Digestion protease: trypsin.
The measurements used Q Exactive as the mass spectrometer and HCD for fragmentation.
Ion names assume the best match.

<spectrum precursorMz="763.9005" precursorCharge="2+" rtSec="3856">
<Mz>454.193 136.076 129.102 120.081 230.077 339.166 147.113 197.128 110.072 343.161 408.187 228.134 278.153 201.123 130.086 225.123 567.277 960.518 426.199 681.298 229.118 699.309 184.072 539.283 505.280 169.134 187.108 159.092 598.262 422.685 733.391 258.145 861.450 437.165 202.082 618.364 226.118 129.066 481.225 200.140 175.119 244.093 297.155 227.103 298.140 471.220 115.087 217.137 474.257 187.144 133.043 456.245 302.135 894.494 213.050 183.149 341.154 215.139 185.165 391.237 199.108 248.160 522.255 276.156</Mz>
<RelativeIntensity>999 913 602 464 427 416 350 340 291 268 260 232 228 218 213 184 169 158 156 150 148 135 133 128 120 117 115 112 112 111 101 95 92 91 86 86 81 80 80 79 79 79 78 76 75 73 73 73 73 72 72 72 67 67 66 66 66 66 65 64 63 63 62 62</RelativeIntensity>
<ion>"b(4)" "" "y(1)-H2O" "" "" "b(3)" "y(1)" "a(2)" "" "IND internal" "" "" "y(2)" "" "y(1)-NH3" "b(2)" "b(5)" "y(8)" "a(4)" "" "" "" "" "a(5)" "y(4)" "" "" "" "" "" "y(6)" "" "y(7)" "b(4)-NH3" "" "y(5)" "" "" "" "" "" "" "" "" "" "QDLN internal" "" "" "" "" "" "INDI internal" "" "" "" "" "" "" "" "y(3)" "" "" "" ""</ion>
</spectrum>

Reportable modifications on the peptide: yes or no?
Yes, record cyclisation to pyroglutamate on the N-terminus.

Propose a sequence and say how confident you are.
[Gln->pyro-Glu]-QINDIVQDLNIMK
Confidence in the match: 0.99
Other contenders: none found

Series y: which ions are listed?
y1, y2, y3, y4, y5, y6, y7 and y8.